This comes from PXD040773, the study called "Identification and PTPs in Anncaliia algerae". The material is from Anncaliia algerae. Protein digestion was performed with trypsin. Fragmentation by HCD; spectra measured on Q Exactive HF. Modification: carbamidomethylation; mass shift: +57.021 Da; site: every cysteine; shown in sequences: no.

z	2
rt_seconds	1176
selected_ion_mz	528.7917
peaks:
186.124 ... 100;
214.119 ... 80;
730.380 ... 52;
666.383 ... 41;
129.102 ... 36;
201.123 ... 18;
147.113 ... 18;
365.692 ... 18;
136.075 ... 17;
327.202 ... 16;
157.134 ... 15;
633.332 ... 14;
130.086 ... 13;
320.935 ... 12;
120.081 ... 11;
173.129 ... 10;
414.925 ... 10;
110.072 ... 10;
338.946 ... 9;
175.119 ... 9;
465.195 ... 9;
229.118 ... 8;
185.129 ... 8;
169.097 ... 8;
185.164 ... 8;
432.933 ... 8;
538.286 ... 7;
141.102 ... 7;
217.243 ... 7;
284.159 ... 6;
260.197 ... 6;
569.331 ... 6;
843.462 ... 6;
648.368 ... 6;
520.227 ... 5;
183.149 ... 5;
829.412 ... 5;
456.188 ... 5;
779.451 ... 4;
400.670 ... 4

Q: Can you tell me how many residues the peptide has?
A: It has 9 residues.

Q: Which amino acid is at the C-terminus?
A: Lysine, symbol K.

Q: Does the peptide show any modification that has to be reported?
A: Yes. Reportable: oxidation on M7.

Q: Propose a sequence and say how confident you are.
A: NVIPPEM[+15.9949]LK
Confidence in the match: 0.99

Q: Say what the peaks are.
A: [(147.11, "y(1)+"), (260.20, "y(2)+"), (633.33, "y(5)+"), (730.38, "y(6)+"), (365.69, "y(6)++"), (843.46, "y(7)+"), (214.12, "b(2)+"), (327.20, "b(3)+"), (129.10, "y(1)-H2O+"), (130.09, "y(1)-NH3+"), (569.33, "y(5)-CH4SO+"), (666.38, "y(6)-CH4SO+"), (186.12, "a(2)+")]

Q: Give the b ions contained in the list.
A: b2 and b3.

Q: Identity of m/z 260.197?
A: m/z 260.197: y(2)+, the last 2 residues (LK), charge 1+.